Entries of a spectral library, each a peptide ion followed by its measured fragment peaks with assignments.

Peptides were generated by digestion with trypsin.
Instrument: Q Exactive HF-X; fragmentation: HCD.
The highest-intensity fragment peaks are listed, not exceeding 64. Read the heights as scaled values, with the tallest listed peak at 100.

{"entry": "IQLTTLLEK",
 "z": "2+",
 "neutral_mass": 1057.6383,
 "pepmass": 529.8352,
 "msms": [[102.057, 8, "immonium E"], [120.083, 43], [129.068, 9], [129.104, 16, "y1-H2O"], [130.088, 8, "y1-NH3"], [131.120, 36], [147.115, 15, "y1"], [158.095, 10], [159.094, 75], [170.062, 9], [173.131, 12], [175.122, 77], [185.167, 21], [187.089, 14], [187.147, 34], [197.131, 31], [200.143, 10], [201.126, 24], [213.162, 7], [214.158, 9, "a2"], [215.142, 50], [219.153, 23], [225.127, 31, "b2-NH3"], [229.121, 10], [242.153, 100, "b2"], [243.133, 9], [247.147, 8], [255.153, 12], [271.180, 67], [272.180, 39], [276.158, 12, "y2"], [288.208, 11], [298.181, 8], [300.174, 18], [328.191, 8], [355.239, 16, "b3"], [382.214, 8], [389.243, 13, "y3"], [399.242, 10], [411.208, 15], [416.730, 8], [429.280, 7, "internal-LTTL"], [461.278, 13], [464.285, 22, "y8-H2O²⁺"], [474.243, 10], [494.315, 10], [495.301, 14], [502.334, 8, "y4"], [511.347, 8], [512.327, 45], [523.780, 13], [577.319, 10], [590.320, 14], [603.380, 10, "y5"], [704.428, 25, "y6"], [719.366, 21], [811.418, 29], [817.514, 67, "y7"], [832.450, 13], [843.430, 19], [928.548, 15, "y8-NH3"], [945.570, 12, "y8"], [947.479, 29], [1046.547, 20]]}
P(correct): 99%

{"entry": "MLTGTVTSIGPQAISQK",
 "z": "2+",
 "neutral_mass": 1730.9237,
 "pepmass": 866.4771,
 "msms": [[104.054, 4, "immonium M"], [120.083, 22], [129.104, 4, "y1-H2O"], [133.088, 6], [147.115, 8, "y1"], [201.126, 3, "internal-TV"], [215.142, 5, "internal-LT"], [217.140, 29, "a2"], [233.169, 5], [242.117, 6, "internal-TGT-H2O"], [242.153, 3], [245.135, 18, "b2"], [258.149, 3, "y2-NH3"], [260.128, 7, "internal-TGT"], [275.175, 4, "y2"], [300.937, 7], [309.185, 100], [313.191, 4, "internal-QAI"], [341.186, 9], [346.183, 9, "b3"], [354.182, 3, "internal-GPQA"], [355.202, 4, "internal-SIGP"], [359.197, 4, "internal-TGTV"], [362.208, 35, "y3"], [373.159, 3], [385.201, 4], [403.211, 4, "b4"], [442.237, 5], [467.266, 3], [468.235, 4], [472.223, 7], [475.295, 10, "y4"], [476.259, 3, "a5"], [486.247, 12, "b5-H2O"], [490.242, 4], [504.255, 7, "b5"], [541.292, 4], [546.333, 8, "y5"], [557.319, 3], [567.305, 10], [585.315, 17, "b6-H2O"], [603.326, 6, "b6"], [624.342, 4], [632.332, 3], [642.348, 5], [668.352, 5], [686.361, 7, "b7-H2O"], [735.401, 3], [755.387, 6], [771.445, 24, "y7"], [773.396, 6, "b8-H2O"], [828.468, 80, "y8"], [857.470, 5, "precursor-H2O²⁺"], [868.475, 5], [873.436, 6], [886.482, 5, "b9-H2O"], [941.554, 20, "y9"], [1028.587, 28, "y10"], [1129.636, 64, "y11"], [1133.587, 5], [1228.704, 18, "y12"], [1329.771, 6], [1386.777, 10, "y14"], [1487.821, 9, "y15"]]}
P(correct): 90%